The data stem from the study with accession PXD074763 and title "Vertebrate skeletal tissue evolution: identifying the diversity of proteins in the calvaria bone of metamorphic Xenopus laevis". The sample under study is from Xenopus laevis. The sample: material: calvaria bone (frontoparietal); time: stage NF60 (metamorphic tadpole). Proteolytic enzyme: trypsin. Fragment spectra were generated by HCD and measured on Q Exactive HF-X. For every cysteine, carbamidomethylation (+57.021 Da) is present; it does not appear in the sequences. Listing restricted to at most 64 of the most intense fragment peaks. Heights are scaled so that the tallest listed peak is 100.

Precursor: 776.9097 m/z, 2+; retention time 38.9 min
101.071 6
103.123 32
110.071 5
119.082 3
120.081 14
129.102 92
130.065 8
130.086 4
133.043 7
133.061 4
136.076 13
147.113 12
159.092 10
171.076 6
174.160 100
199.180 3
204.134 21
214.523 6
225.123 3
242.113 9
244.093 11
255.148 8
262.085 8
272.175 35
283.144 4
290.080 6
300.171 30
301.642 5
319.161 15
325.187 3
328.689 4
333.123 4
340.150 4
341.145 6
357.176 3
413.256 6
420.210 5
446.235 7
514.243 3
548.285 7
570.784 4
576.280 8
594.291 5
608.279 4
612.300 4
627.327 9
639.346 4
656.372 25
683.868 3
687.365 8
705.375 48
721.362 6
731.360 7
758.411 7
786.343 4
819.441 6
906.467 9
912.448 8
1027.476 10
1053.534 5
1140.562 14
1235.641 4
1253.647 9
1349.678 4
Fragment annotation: 101.071 Imm-Q, 110.071 Imm-H, 129.102 y1-H2O, 130.086 y1-NH3, 147.113 y1, 159.092 Imm-W, 204.134 y2, 272.175 a2, 300.171 b2, 319.161 y3, 413.256 b3, 420.210 y4, 514.243 y9²⁺, 570.784 y10²⁺, 627.327 y11²⁺, 683.868 y12²⁺, 912.448 y8, 1027.476 y9, 1140.562 y10, 1235.641 y11-H2O, 1253.647 y11, 1349.678 b11
First choice: WLILDHNQLTN[Deamidated]GK
Estimated probability: 99%
Mods: deamidation on N11
Molecular formula: C70H109N19O21
Theoretical neutral mass: 1551.8045 Da
Precursor error: +0.2 ppm
Bonds covered: 9 of 12
Stretches of unproven order: H6-L9